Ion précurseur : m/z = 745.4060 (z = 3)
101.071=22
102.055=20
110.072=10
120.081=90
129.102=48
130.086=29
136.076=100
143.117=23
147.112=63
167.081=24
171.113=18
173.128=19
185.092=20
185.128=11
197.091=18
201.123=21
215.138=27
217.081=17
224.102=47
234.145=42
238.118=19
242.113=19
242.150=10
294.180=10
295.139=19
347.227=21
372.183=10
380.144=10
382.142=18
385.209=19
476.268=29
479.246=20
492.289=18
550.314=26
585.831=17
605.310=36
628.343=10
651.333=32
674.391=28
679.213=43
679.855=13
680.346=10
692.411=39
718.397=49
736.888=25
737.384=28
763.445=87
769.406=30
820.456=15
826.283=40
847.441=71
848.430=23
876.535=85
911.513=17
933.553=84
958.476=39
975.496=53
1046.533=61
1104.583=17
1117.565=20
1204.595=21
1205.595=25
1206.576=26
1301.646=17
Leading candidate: GAIIHTVALGPSAAQELEELSK (prob. 99%)
Modified residues: none
Theoretical neutral mass: 2233.1954 Da
Precursor error: +0.3 ppm
Explained intensity: 68%
Backbone bonds with an ion: 17 of 21
From protein: Calcium-activated chloride channel regulator 1 (CLCA1, A8K7I4)
Location: 429-450
Organism: Homo sapiens
Order not shown by the fragments: G1-I3, I4-H5, T6-V7
Labelled peaks:
763.445: b8
876.535: b9
933.553: b10
847.441: y7
147.112: y1
1046.533: y9
975.496: y8
718.397: y6
129.102: y1-H2O
224.102: int. GPS-H2O
234.145: y2
692.411: b7
958.476: y8-NH3
605.310: y5
651.333: y12^2+
476.268: y4
130.086: y1-NH3
674.391: b7-H2O
550.314: b12-H2O^2+
1205.595: y11 isotope
167.081: int. PS-H2O
143.117: int. VA-CO
101.071: a2
347.227: y3
201.123: int. TV
1204.595: y11
102.055: imm E
1117.565: y10
479.246: y8-H2O^2+
185.092: int. PS
242.113: int. GPS
173.128: int. TV-CO
171.113: int. VA
492.289: b5
1301.646: y12
585.831: b13-H2O^2+
679.855: y13^2+
185.128: int. AI
110.072: imm H
242.150: b3

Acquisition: Sample organism: Homo sapiens. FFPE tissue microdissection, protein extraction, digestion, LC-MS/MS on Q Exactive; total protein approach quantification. Sample conditions: material: colorectal tissue, microdissected cells (FFPE); clinical group: normal mucosa. Fragmented by HCD.